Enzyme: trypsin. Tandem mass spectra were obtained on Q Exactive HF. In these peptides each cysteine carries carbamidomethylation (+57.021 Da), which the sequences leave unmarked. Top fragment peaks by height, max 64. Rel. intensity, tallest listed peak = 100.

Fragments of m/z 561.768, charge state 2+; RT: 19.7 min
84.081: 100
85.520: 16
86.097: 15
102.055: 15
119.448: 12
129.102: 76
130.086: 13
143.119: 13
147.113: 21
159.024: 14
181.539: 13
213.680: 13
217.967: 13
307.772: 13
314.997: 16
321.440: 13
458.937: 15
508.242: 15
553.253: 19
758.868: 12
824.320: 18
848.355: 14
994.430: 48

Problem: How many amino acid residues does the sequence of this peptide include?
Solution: 9 residues in total.

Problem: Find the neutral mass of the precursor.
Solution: The value is 1121.521 Da, the product of (m/z − 1.00728) and 2.

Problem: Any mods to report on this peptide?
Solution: No, none to report.

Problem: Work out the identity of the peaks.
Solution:
y1: 147.113
y6: 824.320
y8: 994.430
b7: 848.355
y1-H2O: 129.102
y1-NH3: 130.086
p-NH3++: 553.253
imm(K-NH3): 84.081
imm(L/I): 86.097
imm(E): 102.055

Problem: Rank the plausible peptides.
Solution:
1. KGIEMCEQK | firm, 99%

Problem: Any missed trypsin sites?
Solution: 1 altogether: after K1.

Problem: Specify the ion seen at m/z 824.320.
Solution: The annotation at m/z 824.320 is y6, which stands for the last 6 residues (EMCEQK), charge 1+.